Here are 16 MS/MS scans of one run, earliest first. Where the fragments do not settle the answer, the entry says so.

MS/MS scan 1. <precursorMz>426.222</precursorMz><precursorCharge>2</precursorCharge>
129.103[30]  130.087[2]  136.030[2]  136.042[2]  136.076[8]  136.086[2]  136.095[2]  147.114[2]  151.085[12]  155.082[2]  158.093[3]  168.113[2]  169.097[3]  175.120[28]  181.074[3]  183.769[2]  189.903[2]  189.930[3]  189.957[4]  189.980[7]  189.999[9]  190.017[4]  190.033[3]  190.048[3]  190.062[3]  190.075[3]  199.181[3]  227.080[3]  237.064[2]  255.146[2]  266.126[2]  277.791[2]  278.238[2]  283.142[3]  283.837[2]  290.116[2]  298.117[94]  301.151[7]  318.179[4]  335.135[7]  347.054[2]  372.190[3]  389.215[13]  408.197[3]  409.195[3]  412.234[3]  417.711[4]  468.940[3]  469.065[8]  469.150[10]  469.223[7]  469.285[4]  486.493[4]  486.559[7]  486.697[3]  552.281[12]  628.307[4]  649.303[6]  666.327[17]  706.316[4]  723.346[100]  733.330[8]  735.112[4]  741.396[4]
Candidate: KGNYAE(me)R
How sure: 0.90
Calculated monoisotopic mass: 850.4297 Da
Share of listed intensity explained: 44%
Labelled peaks:
- 136.076: imm. Y
- 158.093: y1-NH3
- 168.113: b2-H2O
- 169.097: b2-NH3
- 175.120: y1
- 283.142: b3-NH3
- 301.151: y2-NH3
- 318.179: y2
- 335.135: internal-GNY
- 372.190: y3-NH3
- 389.215: y3
- 417.711: parent-NH3 2+
- 552.281: y4
- 649.303: y5-NH3
- 666.327: y5
- 706.316: y6-NH3
- 723.346: y6

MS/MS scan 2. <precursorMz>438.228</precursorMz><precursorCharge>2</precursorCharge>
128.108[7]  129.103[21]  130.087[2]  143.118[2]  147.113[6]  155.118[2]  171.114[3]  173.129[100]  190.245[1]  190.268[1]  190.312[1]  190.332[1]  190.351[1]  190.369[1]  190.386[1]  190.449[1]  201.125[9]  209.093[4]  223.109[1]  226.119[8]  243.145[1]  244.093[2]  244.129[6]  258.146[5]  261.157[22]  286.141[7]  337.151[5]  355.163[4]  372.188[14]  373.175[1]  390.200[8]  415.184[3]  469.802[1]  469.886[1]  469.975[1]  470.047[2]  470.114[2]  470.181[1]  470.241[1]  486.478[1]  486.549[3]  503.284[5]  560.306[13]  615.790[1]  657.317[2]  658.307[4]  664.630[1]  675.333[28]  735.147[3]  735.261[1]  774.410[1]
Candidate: TVN(deam)GIENK
How sure: 0.99
Calculated monoisotopic mass: 874.4396 Da
Share of listed intensity explained: 81%
Labelled peaks:
- 129.103: y1-H2O
- 130.087: y1-NH3
- 143.118: internal-GI-CO
- 147.113: y1
- 171.114: internal-GI
- 173.129: a2
- 201.125: b2
- 243.145: y2-H2O
- 244.093: internal-EN
- 244.129: y2-NH3
- 261.157: y2
- 286.141: internal-N(deam)GI
- 355.163: b4-H2O
- 372.188: y3-H2O
- 373.175: b4
- 390.200: y3
- 415.184: internal-N(deam)GIE
- 503.284: y4
- 560.306: y5
- 657.317: y6-H2O
- 658.307: y6-NH3
- 675.333: y6

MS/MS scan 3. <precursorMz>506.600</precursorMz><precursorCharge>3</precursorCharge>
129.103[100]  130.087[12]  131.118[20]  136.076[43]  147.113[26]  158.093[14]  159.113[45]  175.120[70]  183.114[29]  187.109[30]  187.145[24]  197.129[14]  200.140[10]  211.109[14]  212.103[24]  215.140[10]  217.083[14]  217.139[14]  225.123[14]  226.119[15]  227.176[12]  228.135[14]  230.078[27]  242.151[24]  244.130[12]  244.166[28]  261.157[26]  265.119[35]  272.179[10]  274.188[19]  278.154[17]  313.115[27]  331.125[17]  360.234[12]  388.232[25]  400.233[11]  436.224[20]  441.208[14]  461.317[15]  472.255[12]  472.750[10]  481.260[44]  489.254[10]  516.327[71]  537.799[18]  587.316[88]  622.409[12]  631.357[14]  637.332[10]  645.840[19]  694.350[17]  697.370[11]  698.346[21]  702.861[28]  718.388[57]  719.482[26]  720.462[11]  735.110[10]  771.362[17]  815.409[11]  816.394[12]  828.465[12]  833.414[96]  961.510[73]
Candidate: LNDTIKN(deam)SDKNVR
How sure: 0.99
Calculated monoisotopic mass: 1516.7845 Da
Share of listed intensity explained: 49%
Labelled peaks:
- 158.093: y1-NH3
- 175.120: y1
- 187.145: internal-TI-CO
- 197.129: internal-TI-H2O
- 200.140: a2
- 211.109: b2-NH3
- 215.140: internal-TI
- 217.083: internal-DT
- 228.135: b2
- 230.078: internal-ND
- 244.130: internal-KN(deam)
- 274.188: y2
- 313.115: internal-NDT-H2O
- 331.125: internal-NDT
- 388.232: y3
- 472.255: y8-H2O 2+
- 472.750: y8-NH3 2+
- 481.260: y8 2+
- 516.327: y4
- 537.799: y9 2+
- 631.357: y5
- 645.840: y11 2+
- 694.350: y12-NH3 2+
- 702.861: y12 2+
- 718.388: y6
- 815.409: y7-H2O
- 816.394: y7-NH3
- 833.414: y7
- 961.510: y8

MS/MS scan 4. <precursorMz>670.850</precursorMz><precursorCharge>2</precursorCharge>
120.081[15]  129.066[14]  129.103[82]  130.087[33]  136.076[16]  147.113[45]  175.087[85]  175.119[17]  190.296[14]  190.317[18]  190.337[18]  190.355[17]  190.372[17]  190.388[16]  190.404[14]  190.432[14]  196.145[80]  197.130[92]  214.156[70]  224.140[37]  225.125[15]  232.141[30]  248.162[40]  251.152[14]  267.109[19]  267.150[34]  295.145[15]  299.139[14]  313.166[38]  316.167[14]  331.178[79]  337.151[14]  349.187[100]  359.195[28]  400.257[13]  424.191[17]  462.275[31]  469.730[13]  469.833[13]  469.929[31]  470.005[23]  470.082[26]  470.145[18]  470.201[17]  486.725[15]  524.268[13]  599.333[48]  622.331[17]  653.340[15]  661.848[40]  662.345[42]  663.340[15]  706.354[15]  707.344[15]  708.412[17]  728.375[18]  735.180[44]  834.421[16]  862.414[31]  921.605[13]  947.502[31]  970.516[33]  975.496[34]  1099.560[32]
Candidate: QLENKEHLW(ox)K
How sure: 0.75
Lower-ranked matches: anything else (prob. 0.25)
Labelled peaks:
- 129.103: y1-H2O
- 130.087: y1-NH3
- 147.113: y1
- 214.156: a2
- 224.140: b2-H2O
- 225.125: b2-NH3
- 331.178: y2-H2O
- 349.187: y2
- 462.275: y3
- 599.333: y4
- 661.848: parent-H2O 2+
- 662.345: parent-NH3 2+
- 728.375: y5
- 862.414: b7-NH3
- 970.516: y7
- 975.496: b8-NH3
- 1099.560: y8

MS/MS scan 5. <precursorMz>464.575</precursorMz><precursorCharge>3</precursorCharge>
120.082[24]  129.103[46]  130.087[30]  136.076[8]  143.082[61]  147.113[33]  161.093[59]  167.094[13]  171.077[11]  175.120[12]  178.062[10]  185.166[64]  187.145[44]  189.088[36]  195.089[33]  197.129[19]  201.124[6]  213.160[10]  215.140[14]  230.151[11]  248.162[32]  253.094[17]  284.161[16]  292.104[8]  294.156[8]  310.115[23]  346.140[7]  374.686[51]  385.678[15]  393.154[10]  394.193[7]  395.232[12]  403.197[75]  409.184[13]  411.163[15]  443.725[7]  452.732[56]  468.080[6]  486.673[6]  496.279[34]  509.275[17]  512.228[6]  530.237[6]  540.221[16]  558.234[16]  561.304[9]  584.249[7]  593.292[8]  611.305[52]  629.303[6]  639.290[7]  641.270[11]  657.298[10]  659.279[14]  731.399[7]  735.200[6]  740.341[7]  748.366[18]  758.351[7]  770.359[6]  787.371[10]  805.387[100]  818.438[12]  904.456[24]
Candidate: no confident match

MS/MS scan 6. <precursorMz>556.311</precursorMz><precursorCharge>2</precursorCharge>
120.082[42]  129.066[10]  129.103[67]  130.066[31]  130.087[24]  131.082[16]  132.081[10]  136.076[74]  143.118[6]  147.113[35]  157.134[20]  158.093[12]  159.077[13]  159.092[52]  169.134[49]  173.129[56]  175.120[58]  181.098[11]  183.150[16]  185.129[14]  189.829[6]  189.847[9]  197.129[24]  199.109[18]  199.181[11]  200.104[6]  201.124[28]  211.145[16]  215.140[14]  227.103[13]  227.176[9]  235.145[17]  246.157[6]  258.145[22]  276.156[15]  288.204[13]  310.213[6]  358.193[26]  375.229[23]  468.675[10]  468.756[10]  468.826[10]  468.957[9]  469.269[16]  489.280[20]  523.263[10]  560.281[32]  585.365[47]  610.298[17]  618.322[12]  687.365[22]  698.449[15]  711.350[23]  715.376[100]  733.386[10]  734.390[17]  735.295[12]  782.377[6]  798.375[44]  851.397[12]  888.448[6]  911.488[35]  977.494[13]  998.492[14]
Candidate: SLPVPESNLR
How sure: 0.99
Calculated monoisotopic mass: 1110.6033 Da
Share of listed intensity explained: 26%
Labelled peaks:
- 158.093: y1-NH3
- 173.129: a2
- 175.120: y1
- 201.124: b2
- 288.204: y2
- 310.213: internal-LPV
- 358.193: y6 2+
- 489.280: y4
- 618.322: y5
- 715.376: y6
- 911.488: y8

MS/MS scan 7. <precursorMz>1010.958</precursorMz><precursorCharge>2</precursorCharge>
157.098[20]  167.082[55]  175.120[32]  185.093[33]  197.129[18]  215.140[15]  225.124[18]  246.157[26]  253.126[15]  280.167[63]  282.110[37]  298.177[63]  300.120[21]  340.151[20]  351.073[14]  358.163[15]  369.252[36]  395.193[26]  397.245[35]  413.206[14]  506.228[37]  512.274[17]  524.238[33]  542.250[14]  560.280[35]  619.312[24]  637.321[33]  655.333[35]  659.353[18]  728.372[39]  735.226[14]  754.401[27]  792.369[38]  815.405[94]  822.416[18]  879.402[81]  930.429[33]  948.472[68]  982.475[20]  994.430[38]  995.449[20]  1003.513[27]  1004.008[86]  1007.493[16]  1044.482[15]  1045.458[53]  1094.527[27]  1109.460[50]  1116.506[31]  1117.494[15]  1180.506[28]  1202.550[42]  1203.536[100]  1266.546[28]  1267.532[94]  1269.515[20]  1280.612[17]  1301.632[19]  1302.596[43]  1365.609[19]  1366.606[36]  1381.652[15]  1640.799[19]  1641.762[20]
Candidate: ELDPSLVSAN(deam)DSPSGM(ox)QTR
How sure: 0.85
Lower-ranked matches: ELDPSLVSAN(deam)DSP(ox)SGMQTR (prob. 0.10)
Localization is not certain.
Calculated monoisotopic mass: 2019.9055 Da
Share of listed intensity explained: 56%
Labelled peaks for the first candidate:
- 175.120: y1
- 215.140: a2
- 225.124: b2-H2O
- 280.167: internal-PSL-H2O
- 282.110: internal-DPS-H2O
- 298.177: internal-PSL
- 300.120: internal-DPS
- 340.151: b3-H2O
- 358.163: b3
- 397.245: internal-PSLV
- 413.206: internal-LDPS
- 524.238: b5-H2O
- 542.250: b5
- 637.321: b6-H2O
- 655.333: b6
- 728.372: y7-CH4SO
- 754.401: b7
- 792.369: y7
- 815.405: y8-CH4SO
- 879.402: y8
- 930.429: y9-CH4SO
- 994.430: y9
- 1045.458: y10-CH4SO
- 1109.460: y10
- 1180.506: y11
- 1203.536: y12-CH4SO
- 1267.532: y12
- 1302.596: y13-CH4SO
- 1366.606: y13

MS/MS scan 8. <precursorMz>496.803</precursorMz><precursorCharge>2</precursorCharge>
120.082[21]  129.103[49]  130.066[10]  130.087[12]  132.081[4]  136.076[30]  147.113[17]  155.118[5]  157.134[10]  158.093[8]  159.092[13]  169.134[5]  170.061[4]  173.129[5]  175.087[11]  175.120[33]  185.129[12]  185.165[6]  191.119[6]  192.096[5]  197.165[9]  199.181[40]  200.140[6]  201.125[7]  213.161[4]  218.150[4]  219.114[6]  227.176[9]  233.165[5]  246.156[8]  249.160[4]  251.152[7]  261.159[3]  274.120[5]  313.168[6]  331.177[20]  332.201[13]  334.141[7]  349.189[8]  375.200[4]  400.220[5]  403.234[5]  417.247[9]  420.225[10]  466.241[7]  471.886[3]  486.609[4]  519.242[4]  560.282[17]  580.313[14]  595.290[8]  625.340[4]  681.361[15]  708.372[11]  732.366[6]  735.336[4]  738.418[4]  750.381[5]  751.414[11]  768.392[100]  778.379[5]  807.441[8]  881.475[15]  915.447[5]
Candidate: KIAFIAW(ox)K
How sure: 0.40
Lower-ranked matches: anything else (prob. 0.60)
Labelled peaks:
- 120.082: imm. F
- 129.103: y1-H2O
- 130.087: y1-NH3
- 147.113: y1
- 159.092: imm. W
- 331.177: y2-H2O
- 349.189: y2
- 420.225: y3
- 751.414: y6

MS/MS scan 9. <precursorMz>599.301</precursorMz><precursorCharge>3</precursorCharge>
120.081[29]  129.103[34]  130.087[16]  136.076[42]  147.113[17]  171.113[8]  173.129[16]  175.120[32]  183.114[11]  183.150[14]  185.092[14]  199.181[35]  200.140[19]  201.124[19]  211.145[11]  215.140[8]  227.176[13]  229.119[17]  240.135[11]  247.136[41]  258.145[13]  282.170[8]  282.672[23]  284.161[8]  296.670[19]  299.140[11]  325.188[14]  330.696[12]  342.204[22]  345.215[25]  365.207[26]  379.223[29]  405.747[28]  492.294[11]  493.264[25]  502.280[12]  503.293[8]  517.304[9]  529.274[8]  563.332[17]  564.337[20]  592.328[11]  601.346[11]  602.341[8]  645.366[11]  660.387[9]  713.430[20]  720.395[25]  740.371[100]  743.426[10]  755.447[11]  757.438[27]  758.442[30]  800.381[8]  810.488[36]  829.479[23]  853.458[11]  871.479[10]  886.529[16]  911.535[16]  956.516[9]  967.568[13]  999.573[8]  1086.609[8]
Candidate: RAHQVVEDGYEFFAK
How sure: 0.65
Lower-ranked matches: anything else (prob. 0.35)
Labelled peaks:
- 120.081: imm. F
- 129.103: y1-H2O
- 130.087: y1-NH3
- 136.076: imm. Y
- 147.113: y1
- 183.114: y3 2+
- 200.140: y2-H2O
- 201.124: y2-NH3
- 247.136: b4 2+
- 296.670: b5 2+
- 365.207: b3
- 493.264: b4
- 564.337: a5
- 592.328: b5

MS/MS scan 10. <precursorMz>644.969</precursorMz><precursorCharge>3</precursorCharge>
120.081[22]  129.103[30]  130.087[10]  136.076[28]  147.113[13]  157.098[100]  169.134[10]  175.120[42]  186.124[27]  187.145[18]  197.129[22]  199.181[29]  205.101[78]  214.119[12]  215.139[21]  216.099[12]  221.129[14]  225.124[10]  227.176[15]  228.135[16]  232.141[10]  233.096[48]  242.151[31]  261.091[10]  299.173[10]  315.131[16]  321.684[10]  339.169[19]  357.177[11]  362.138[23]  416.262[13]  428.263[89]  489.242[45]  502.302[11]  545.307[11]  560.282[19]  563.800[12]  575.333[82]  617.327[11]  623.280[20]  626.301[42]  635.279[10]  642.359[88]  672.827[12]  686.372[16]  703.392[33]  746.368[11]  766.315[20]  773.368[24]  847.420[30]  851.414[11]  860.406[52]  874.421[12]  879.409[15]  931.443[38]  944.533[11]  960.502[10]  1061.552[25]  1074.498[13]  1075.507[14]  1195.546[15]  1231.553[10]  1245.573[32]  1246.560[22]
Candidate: TMELNVGNE(me)ASFHGQER
How sure: 0.90
Calculated monoisotopic mass: 1931.8796 Da
Share of listed intensity explained: 34%
Labelled peaks:
- 120.081: imm. F
- 175.120: y1
- 205.101: a2
- 233.096: b2
- 315.131: internal-GNE(me)
- 339.169: internal-ELN-H2O
- 357.177: internal-ELN
- 362.138: b3
- 489.242: y4
- 623.280: y11 2+
- 626.301: y5
- 672.827: y12 2+
- 773.368: y6
- 860.406: y7
- 931.443: y8
- 1074.498: y9
- 1075.507: y9 isotope
- 1245.573: y11

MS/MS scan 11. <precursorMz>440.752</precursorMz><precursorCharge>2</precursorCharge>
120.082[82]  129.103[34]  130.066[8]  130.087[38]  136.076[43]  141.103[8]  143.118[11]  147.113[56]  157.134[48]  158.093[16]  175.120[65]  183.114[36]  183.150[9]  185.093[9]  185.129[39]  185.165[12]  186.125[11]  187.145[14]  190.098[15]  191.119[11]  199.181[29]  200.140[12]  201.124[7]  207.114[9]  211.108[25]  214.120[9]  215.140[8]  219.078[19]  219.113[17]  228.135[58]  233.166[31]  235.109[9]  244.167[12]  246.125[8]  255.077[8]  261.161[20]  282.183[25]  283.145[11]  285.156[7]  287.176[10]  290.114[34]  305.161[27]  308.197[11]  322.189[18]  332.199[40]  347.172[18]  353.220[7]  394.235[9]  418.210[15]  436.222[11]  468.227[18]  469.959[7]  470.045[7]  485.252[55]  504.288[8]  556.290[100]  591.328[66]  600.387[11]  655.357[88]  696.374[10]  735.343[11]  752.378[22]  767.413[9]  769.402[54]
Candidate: IAFIAW(diox)K
How sure: 0.90
Calculated monoisotopic mass: 879.4854 Da
Share of listed intensity explained: 26%
Labelled peaks:
- 120.082: imm. F
- 129.103: y1-H2O
- 130.087: y1-NH3
- 147.113: y1
- 157.134: a2
- 185.129: b2
- 332.199: b3
- 347.172: y2-H2O
- 418.210: y3-H2O
- 436.222: y3
- 696.374: y5
- 767.413: y6

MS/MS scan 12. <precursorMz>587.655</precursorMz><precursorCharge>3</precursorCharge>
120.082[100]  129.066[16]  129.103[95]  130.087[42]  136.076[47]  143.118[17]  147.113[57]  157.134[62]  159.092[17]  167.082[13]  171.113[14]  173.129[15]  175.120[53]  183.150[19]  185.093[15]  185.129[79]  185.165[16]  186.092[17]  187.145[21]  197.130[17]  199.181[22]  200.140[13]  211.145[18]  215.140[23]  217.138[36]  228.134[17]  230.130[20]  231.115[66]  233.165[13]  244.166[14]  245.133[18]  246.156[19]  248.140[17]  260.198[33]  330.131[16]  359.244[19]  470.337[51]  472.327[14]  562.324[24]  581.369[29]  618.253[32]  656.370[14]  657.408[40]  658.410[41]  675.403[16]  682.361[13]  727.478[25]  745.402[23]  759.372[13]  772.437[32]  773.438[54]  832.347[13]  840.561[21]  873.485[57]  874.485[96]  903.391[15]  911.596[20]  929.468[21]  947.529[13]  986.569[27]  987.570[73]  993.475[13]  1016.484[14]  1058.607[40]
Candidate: not identified

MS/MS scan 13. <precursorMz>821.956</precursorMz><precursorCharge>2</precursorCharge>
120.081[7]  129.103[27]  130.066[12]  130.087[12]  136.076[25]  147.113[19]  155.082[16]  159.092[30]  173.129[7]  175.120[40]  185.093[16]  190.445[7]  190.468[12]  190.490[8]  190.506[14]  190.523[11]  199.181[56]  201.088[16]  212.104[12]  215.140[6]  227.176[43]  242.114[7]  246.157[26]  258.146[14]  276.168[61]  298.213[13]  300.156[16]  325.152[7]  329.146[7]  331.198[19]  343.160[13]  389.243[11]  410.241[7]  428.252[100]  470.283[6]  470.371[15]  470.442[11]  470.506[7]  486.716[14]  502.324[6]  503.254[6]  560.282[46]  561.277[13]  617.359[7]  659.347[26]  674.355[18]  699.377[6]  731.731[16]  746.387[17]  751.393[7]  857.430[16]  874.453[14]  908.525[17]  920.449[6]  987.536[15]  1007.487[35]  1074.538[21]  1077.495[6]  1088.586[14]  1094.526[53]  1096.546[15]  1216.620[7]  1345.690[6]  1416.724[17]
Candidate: LIAEQTLQEN(deam)LIEK
How sure: 0.99
Calculated monoisotopic mass: 1641.8825 Da
Share of listed intensity explained: 27%
Labelled peaks:
- 129.103: y1-H2O
- 130.087: y1-NH3
- 147.113: y1
- 199.181: a2
- 227.176: b2
- 258.146: y2-H2O
- 298.213: b3
- 329.146: internal-AEQ
- 389.243: y3
- 502.324: y4
- 617.359: y5
- 746.387: y6
- 857.430: y7-NH3
- 874.453: y7
- 987.536: y8
- 1088.586: y9
- 1345.690: y11
- 1416.724: y12

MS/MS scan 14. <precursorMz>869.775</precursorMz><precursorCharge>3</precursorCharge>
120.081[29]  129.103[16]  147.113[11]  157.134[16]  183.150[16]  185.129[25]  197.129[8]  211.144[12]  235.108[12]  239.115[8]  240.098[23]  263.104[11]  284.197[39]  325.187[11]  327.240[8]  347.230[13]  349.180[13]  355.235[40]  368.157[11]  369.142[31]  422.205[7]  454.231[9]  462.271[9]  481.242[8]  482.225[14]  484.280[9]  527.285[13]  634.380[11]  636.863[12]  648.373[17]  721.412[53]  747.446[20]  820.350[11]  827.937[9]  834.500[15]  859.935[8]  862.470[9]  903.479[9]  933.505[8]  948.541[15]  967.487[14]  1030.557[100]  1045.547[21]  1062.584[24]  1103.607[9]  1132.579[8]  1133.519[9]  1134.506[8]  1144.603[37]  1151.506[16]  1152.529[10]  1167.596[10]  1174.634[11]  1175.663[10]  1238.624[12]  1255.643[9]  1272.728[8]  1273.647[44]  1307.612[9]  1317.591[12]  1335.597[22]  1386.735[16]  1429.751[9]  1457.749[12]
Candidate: FDGSE(me)NRPFSPSPLNNISSTVTVK
How sure: 0.65
Lower-ranked matches: FDGSENR(me)PFSPSPLNNISSTVTVK (prob. 0.20); anything else (prob. 0.15)
Localization is not certain.
Labelled peaks for the first candidate:
- 120.081: imm. F
- 129.103: y1-H2O
- 147.113: y1
- 235.108: a2
- 263.104: b2
- 325.187: internal-PLN
- 347.230: y3
- 634.380: y6
- 636.863: y12 2+
- 721.412: y7
- 834.500: y8
- 948.541: y9
- 1045.547: y10-NH3
- 1062.584: y10
- 1144.603: y21 2+
- 1175.663: y11
- 1272.728: y12
- 1307.612: a12
- 1317.591: b12-H2O
- 1335.597: b12

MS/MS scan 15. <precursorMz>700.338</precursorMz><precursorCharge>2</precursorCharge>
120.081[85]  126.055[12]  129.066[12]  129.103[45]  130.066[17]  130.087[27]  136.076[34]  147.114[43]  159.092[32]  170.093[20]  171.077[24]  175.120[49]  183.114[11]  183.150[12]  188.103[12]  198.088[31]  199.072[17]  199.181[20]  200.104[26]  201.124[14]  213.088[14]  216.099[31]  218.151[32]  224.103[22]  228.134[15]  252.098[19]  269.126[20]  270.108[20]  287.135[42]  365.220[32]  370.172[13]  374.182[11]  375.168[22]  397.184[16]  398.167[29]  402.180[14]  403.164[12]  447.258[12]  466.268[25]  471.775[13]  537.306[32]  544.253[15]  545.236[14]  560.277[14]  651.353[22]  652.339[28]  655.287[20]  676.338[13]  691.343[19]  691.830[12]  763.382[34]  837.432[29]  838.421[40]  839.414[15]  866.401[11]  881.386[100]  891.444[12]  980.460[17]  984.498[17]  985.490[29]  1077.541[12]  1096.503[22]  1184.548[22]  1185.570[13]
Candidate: QSAQFWN(deam)ATFAK
How sure: 0.95
Calculated monoisotopic mass: 1398.6568 Da
Share of listed intensity explained: 51%
Labelled peaks:
- 120.081: imm. F
- 129.103: y1-H2O
- 130.087: y1-NH3
- 147.114: y1
- 159.092: imm. W
- 188.103: a2
- 198.088: b2-H2O
- 199.072: b2-NH3
- 200.104: internal-AQ
- 201.124: y2-NH3
- 216.099: b2
- 218.151: y2
- 269.126: b3-H2O
- 270.108: b3-NH3
- 287.135: b3
- 365.220: y3
- 397.184: b4-H2O
- 398.167: b4-NH3
- 466.268: y4
- 537.306: y5
- 544.253: b5-H2O
- 545.236: b5-NH3
- 652.339: y6
- 691.830: parent-NH3 2+
- 838.421: y7
- 985.490: y8
- 1096.503: y9-NH3

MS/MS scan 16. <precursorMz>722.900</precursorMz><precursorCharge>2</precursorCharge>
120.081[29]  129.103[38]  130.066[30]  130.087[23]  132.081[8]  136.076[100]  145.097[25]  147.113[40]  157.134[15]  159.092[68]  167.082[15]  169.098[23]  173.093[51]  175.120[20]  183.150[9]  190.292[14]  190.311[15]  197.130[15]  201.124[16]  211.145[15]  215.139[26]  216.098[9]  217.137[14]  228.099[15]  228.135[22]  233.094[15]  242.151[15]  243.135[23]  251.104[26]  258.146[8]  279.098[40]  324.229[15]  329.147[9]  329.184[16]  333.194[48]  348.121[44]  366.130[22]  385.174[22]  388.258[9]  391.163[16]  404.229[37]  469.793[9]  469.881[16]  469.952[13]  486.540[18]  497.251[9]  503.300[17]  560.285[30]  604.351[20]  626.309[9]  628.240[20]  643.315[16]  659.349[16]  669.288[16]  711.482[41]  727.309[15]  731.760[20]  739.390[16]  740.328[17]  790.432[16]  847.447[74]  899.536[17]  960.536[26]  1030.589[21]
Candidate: TALEMGMPLLLQK
How sure: 0.99
Calculated monoisotopic mass: 1443.7829 Da
Share of listed intensity explained: 18%
Labelled peaks:
- 129.103: y1-H2O
- 130.087: y1-NH3
- 145.097: a2
- 147.113: y1
- 173.093: b2
- 258.146: y2-NH3
- 388.258: y3
- 711.482: y6
- 899.536: y8
- 1030.589: y9

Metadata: The sample comes from Homo sapiens. Conditions of this sample: strain: HEK293T; material: cells; genotype: SFB tag knock-in at endogenous RIF1 N-terminus; treatment: bait: SFB-RIF1; extract: chromatin fraction, tandem affinity purification. enzyme=trypsin. For these measurements the instrument was Q Exactive HF and fragmentation was done by HCD.